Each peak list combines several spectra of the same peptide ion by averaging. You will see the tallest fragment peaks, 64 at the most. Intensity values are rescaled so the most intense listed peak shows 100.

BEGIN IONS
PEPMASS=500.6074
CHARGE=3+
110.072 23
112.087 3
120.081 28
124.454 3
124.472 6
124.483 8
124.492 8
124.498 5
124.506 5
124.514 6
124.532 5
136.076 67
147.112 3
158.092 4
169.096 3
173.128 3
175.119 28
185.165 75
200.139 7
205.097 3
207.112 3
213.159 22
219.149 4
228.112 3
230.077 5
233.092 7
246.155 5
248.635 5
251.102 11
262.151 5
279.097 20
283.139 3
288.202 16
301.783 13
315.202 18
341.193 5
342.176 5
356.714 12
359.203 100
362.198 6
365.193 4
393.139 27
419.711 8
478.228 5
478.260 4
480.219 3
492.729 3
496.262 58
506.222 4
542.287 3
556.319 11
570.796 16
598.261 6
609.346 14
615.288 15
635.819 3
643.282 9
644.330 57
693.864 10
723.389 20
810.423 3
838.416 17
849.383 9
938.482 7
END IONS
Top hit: IVFGQGADRPVNAR (confidence 99%)
Intensity explained: 31%
Order taken from the database: F3-G4, G6-D8, P10-N12
Explained peaks: a2 = 185.165 | y12++ = 644.330 | immonium F = 120.081 | y1 = 175.119 | b2 = 213.159 | y6++ = 356.714 | y5 = 556.319 | y13++ = 693.864 | y9-NH3 = 938.482 | y2 = 246.155 | y9++ = 478.260 | y1-NH3 = 158.092 | immonium R-NH3 = 112.087 | y7-NH3 = 810.423 | y12-NH3++ = 635.819 | y10++ = 542.287

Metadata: Sample: Escherichia coli. Method used for fragmentation: HCD.